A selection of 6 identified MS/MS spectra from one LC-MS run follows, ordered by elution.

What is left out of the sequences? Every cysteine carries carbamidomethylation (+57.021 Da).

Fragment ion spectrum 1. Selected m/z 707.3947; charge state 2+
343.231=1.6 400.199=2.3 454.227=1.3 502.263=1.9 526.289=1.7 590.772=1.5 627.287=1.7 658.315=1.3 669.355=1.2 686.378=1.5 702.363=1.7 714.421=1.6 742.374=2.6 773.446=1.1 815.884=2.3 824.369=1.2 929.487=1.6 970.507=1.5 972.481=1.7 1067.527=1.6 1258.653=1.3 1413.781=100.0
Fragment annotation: 1413.781 is precursor | 742.374 is b(6) | 400.199 is b(3) | 970.507 is b(8) | 773.446 is y(7)
Candidates:
#1 RNELQTVEIVGR 0.90
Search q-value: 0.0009

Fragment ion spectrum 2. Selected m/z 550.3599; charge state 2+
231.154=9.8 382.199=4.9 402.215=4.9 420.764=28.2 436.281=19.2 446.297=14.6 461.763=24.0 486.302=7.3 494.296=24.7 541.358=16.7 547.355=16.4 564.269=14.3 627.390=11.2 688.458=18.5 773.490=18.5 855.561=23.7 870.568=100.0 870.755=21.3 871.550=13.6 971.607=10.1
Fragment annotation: 870.568 is y(8) | 420.764 is b(8)++ | 541.358 is precursor-H2O++ | 547.355 is y(5) | 446.297 is y(4) | 971.607 is y(9) | 486.302 is y(9)++
Candidates:
#1 KTPIITSVLK 0.99
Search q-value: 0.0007

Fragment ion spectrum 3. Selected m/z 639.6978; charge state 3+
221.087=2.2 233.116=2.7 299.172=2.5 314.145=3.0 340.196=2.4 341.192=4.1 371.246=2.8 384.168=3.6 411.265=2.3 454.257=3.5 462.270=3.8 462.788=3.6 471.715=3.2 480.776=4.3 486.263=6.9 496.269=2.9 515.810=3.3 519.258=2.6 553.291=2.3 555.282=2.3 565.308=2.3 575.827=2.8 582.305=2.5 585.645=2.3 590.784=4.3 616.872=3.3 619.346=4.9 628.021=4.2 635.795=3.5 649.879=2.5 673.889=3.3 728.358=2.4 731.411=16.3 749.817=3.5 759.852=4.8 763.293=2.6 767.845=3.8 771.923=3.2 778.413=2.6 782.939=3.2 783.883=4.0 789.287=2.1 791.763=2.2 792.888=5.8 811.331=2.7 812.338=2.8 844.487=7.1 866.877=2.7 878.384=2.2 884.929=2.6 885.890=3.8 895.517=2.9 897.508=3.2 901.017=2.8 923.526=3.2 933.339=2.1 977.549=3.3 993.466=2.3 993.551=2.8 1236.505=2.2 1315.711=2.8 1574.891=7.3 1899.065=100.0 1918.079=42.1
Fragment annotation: 731.411 is y(13)++ | 1574.891 is y(14) | 844.487 is y(15)++ | 619.346 is y(6) | 462.270 is b(8)-H2O++ | 673.889 is y(12)++ | 616.872 is y(11)++ | 923.526 is b(8)-H2O | 649.879 is b(11)++ | 553.291 is b(5)-H2O
Candidates:
#1 QTLIDNKKPFITLSGNK 0.90
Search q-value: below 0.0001

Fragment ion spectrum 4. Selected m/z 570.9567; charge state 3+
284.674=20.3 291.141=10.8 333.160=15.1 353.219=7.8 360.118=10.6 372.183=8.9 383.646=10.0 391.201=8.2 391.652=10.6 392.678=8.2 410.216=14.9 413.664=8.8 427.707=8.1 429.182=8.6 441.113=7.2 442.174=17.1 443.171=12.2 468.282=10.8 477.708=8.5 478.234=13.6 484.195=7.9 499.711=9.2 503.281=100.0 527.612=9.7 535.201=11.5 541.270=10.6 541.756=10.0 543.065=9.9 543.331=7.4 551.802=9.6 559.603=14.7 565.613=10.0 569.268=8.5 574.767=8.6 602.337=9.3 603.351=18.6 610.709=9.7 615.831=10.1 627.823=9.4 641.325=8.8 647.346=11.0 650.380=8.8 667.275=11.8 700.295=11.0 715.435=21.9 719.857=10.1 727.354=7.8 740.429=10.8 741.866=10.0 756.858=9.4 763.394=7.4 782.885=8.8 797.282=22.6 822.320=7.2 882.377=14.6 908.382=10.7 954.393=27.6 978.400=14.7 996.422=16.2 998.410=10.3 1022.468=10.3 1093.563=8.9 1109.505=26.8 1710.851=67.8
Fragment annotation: 503.281 is y(4) | 1710.851 is precursor | 1109.505 is b(9) | 715.435 is y(6) | 996.422 is b(8) | 763.394 is y(12)++
Candidates:
#1 ANSYWM(+15.99)NIIVDQLK 0.90
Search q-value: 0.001

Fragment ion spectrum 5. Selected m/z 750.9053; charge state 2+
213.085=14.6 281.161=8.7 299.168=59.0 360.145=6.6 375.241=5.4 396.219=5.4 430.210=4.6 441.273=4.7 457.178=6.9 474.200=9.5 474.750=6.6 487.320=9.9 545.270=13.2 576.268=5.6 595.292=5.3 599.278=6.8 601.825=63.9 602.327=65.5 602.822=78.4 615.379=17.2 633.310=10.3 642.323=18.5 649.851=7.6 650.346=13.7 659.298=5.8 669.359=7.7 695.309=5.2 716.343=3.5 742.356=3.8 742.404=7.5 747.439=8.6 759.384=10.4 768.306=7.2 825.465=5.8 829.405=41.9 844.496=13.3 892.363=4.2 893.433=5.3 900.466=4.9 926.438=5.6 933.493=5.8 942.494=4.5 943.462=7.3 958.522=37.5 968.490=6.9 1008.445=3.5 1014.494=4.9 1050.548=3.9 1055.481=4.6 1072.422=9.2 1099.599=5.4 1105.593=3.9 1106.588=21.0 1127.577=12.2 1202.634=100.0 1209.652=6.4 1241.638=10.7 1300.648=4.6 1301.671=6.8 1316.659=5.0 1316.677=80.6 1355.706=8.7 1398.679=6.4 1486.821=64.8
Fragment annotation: 1202.634 is y(10) | 1316.677 is y(11) | 602.327 is y(10)++ 13C | 601.825 is y(10)++ | 299.168 is b(3) | 958.522 is y(8) | 615.379 is y(5) | 1127.577 is b(10) | 487.320 is y(4) | 281.161 is b(3)-H2O | 649.851 is y(11)-H2O++ | 742.404 is precursor-NH3++ | 825.465 is y(7)-H2O | 396.219 is b(4) | 1014.494 is b(9) | 1105.593 is y(9)
Candidates:
#1 LANPFDVEQLINK 0.99
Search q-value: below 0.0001

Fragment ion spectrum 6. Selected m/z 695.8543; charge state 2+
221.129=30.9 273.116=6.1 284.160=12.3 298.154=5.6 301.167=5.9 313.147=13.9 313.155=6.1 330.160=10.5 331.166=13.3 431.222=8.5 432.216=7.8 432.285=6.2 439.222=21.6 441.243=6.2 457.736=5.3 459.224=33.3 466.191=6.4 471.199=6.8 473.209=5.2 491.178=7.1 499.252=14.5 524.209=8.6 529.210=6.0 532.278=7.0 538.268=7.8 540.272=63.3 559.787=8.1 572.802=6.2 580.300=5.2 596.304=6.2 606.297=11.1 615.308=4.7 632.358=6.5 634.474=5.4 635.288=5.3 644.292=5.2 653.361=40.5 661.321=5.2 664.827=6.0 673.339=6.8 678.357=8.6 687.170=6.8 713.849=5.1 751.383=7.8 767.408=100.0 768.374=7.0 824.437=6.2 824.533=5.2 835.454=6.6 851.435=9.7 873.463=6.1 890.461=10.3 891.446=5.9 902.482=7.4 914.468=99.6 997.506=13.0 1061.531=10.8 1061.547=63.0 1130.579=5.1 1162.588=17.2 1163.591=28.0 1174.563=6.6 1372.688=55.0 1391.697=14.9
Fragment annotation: 767.408 is y(6) | 914.468 is y(7) | 540.272 is y(4) | 1061.547 is y(8) | 653.361 is y(5) | 459.224 is b(4)-H2O | 439.222 is y(3) | 1162.588 is y(9) | 606.297 is b(5)-H2O | 330.160 is b(3) | 851.435 is b(7) | 572.802 is y(9)-H2O++ | 457.736 is y(7)++
Candidates:
#1 DLTFFNLTYTR 0.99
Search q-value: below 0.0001

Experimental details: The material is from Flavobacterium johnsoniae. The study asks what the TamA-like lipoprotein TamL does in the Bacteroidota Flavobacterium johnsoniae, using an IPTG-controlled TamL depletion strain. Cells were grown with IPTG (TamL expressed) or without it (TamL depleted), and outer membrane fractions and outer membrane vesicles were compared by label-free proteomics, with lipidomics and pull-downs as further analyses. Sample conditions: medium: CYE medium. For digestion, trypsin was used. Acquisition was done on timsTOF Pro.